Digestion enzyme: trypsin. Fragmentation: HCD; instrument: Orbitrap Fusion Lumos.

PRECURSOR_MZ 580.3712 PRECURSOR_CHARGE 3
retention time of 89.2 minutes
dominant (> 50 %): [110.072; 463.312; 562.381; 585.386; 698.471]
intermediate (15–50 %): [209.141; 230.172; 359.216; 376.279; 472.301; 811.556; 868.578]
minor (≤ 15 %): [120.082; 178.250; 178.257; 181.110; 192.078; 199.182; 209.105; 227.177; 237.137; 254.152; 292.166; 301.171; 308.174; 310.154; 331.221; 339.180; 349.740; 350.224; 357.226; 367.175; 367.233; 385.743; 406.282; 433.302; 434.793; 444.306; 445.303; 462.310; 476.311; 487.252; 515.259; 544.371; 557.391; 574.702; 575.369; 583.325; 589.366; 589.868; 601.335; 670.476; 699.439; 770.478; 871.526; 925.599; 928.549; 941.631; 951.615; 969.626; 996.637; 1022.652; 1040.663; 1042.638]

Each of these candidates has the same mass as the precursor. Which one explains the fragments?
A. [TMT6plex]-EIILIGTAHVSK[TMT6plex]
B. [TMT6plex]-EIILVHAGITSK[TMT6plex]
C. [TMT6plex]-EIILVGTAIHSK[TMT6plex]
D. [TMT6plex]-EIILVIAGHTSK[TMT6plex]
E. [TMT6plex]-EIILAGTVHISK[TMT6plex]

Result: A, [TMT6plex]-EIILIGTAHVSK[TMT6plex]. The number of matched b and y ions is 18 for A, 6 for B, 7 for C, 6 for D and 7 for E.

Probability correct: 0.99
Identified fragments: 110.072 -> imm(H), 181.110 -> internal AH-CO, 199.182 -> internal II-CO, 209.105 -> internal AH, 209.141 -> internal HV-CO, 227.177 -> internal II, 230.172 -> cleaved tag, 237.137 -> internal HV, 308.174 -> internal AHV, 310.154 -> internal TAH, 331.221 -> a1, 350.224 -> y4++, 359.216 -> b1, 367.175 -> internal GTAH, 376.279 -> y1, 385.743 -> y5++, 444.306 -> a2, 445.303 -> y2-H2O, 463.312 -> y2, 472.301 -> b2, 544.371 -> y3-H2O, 557.391 -> a3, 562.381 -> y3, 585.386 -> b3, 589.366 -> b9++, 670.476 -> a4, 698.471 -> b4, 699.439 -> y4, 770.478 -> y5, 811.556 -> b5, 868.578 -> b6, 871.526 -> y6, 928.549 -> y7, 941.631 -> a7, 951.615 -> b7-H2O, 969.626 -> b7, 1022.652 -> b8-H2O, 1040.663 -> b8